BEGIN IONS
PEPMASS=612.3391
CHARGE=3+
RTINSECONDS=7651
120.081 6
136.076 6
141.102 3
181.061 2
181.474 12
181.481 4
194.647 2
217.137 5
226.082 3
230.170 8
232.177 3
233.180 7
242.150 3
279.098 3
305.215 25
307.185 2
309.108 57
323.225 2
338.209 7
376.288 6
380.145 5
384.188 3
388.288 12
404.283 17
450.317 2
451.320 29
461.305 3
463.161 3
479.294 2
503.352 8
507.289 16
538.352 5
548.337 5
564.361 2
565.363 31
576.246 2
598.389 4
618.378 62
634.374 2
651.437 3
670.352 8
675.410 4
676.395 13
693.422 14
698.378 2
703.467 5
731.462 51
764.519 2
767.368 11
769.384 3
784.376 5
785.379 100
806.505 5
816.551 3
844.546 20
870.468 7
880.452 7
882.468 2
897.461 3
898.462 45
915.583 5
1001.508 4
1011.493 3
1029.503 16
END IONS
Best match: [TMTpro]-W[Oxidation]YDLMIQNK[TMTpro], probability 0.90
Mods: a TMTpro tag on the N-terminus, oxidation on W1 and a TMTpro tag on K9
Elemental formula: C72[13C]14H133N15[15N]4O22S
Cleavages seen: 8 of 8
Fragment assignments: 451.320 -> y1+; 565.363 -> y2+; 693.422 -> y3+; 806.505 -> y4+; 507.289 -> b1+; 670.352 -> b2+; 785.379 -> b3+; 898.462 -> b4+; 1029.503 -> b5+; 548.337 -> y2-NH3+; 675.410 -> y3-H2O+; 676.395 -> y3-NH3+; 767.368 -> b3-H2O+; 880.452 -> b4-H2O+; 1011.493 -> b5-H2O+; 479.294 -> a1+; 870.468 -> a4+; 1001.508 -> a5+; 242.150 -> internal-IQ; 279.098 -> internal-YD; 136.076 -> imm Y; 305.215 -> cleaved tag

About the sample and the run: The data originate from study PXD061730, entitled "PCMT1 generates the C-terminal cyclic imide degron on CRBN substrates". Species listed for the study: Homo sapiens and Mus musculus. Experimental condition: run type: fraction series; material: hippocampus; tmt channels: wild type and Crbn knockout mice (4 each); fraction: 7. Digestion was done with trypsin. The spectra come from Orbitrap Eclipse, and fragmentation was by HCD.